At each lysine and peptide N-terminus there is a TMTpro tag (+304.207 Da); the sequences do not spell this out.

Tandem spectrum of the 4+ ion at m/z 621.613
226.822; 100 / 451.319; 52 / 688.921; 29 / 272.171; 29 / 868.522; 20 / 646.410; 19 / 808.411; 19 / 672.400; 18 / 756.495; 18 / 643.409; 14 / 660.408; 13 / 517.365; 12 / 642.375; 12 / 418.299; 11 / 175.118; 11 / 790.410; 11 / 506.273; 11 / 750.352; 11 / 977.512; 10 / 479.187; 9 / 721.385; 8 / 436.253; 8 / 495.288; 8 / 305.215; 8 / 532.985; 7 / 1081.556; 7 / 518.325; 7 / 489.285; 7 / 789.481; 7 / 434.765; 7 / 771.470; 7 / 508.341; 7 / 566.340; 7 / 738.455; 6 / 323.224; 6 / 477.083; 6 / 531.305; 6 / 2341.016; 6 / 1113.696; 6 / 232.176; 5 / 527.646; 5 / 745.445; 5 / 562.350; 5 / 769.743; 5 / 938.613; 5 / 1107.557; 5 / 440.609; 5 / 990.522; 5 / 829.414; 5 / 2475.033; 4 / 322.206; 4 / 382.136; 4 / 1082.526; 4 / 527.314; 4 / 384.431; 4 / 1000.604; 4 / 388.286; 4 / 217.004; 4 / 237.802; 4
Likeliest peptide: MIDGSVTVGPNAVLAFKR
P(correct): 90%
PTMs: only the fixed ones
Cleavages seen: 8 of 17
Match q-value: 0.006
Residues whose order the peaks leave open: I2-G4, V6-T7, P10-V13, L14-K17
Fragment matches: y1 (175.118) | tag ion (305.215) | b1 (436.253) | y9+++ (440.609) | y9++ (660.408) | y10++ (688.921) | b4 (721.385) | y11++ (738.455) | b5-H2O (790.410) | b5 (808.411) | y5 (938.613) | b7-H2O (990.522)

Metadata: Digestion was done with trypsin. Mass spectrometer: Orbitrap Fusion Lumos.